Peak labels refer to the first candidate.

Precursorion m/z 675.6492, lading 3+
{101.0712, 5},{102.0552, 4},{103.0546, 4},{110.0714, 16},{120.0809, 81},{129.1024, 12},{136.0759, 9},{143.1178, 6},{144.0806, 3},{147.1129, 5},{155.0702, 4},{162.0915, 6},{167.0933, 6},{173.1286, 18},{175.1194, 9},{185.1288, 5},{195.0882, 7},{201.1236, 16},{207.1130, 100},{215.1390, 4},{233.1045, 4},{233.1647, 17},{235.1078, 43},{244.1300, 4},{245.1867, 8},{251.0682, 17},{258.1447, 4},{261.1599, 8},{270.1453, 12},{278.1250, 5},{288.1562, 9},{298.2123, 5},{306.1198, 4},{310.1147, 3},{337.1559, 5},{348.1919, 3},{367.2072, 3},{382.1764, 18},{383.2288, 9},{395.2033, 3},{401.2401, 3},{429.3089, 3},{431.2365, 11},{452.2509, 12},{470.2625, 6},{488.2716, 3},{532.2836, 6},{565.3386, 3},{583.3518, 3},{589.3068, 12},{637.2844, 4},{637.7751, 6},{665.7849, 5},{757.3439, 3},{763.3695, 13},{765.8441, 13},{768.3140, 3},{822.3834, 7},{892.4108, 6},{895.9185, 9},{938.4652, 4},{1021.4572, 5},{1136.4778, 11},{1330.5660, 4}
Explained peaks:
m/z 175.1194: y1+
m/z 431.2365: y4+
m/z 532.2836: y5+
m/z 589.3068: y6+
m/z 763.3695: y8+
m/z 892.4108: y9+
m/z 1021.4572: y10+
m/z 1136.4778: y11+
m/z 1330.5660: y13+
m/z 665.7849: y13++
m/z 765.8441: y15++
m/z 822.3834: y16++
m/z 895.9185: y17++
m/z 235.1078: b2+
m/z 382.1764: b3+
m/z 207.1130: a2+
m/z 167.0933: internal-GH-CO
m/z 173.1286: internal-IS-CO
m/z 195.0882: internal-GH
m/z 201.1236: internal-IS
m/z 233.1647: internal-FI-CO
m/z 258.1447: internal-SLG
m/z 261.1599: internal-FI
m/z 310.1147: internal-GHD
m/z 348.1919: internal-FIS
m/z 395.2033: internal-SLGH
m/z 101.0712: immonium Q
m/z 102.0552: immonium E
m/z 110.0714: immonium H
m/z 120.0809: immonium F
Candidate: SFFISLGHDEESSGTGAQR (0.99)
Chemical formula: C86H129N25O32 | Calculated monoisotopic mass: 2023.9235 Da | Precursor mass error: +1.1 ppm | Explained intensity: 70% | Backbone bonds with an ion: 12 of 18 | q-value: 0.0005 | Observed mass: 2023.926 Da

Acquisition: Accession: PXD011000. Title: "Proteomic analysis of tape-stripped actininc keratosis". Sample species: Homo sapiens. Recorded for this sample: material: skin stratum corneum (tape strip); clinical group: actinic keratosis lesion. Proteins were subjected to digestion with trypsin. Fragment spectra were generated by HCD and measured on Q Exactive.